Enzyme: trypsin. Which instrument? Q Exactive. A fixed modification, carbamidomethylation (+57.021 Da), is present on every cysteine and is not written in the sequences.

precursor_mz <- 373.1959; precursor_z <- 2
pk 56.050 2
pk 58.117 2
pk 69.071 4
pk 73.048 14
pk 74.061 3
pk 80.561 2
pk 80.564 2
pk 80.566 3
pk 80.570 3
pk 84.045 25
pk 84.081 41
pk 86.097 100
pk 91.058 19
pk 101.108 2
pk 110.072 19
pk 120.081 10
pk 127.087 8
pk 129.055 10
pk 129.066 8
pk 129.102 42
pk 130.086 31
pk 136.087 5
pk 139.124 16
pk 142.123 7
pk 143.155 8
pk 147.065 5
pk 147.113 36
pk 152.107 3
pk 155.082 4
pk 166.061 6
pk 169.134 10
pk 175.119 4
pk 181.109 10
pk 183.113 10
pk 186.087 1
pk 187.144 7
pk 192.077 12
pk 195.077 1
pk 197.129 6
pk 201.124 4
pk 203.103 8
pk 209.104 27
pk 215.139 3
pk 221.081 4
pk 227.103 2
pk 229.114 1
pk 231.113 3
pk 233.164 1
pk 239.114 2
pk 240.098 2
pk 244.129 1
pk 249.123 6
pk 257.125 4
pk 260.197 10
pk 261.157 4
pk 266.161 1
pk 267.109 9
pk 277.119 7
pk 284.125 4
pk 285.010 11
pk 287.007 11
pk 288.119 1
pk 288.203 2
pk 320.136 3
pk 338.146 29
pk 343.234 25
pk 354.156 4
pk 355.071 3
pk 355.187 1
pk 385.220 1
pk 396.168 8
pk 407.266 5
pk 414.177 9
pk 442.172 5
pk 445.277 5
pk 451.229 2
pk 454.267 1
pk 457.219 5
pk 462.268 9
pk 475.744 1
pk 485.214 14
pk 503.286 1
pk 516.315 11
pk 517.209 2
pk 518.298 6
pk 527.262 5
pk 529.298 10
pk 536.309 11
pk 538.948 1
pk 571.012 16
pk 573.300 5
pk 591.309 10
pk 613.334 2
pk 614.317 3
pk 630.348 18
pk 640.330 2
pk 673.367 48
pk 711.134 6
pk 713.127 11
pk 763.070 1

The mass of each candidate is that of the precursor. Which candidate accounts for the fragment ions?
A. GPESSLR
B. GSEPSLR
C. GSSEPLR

Candidate A: GPESSLR. Counting the matched b and y ions gives 6 for A, 2 for B and 2 for C.

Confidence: 90%
Identified fragments:
84.045 → imm E-H2O
86.097 → imm L/I
127.087 → a2
155.082 → b2
175.119 → y1
284.125 → b3
288.203 → y2
462.268 → y4
573.300 → y5-H2O
591.309 → y5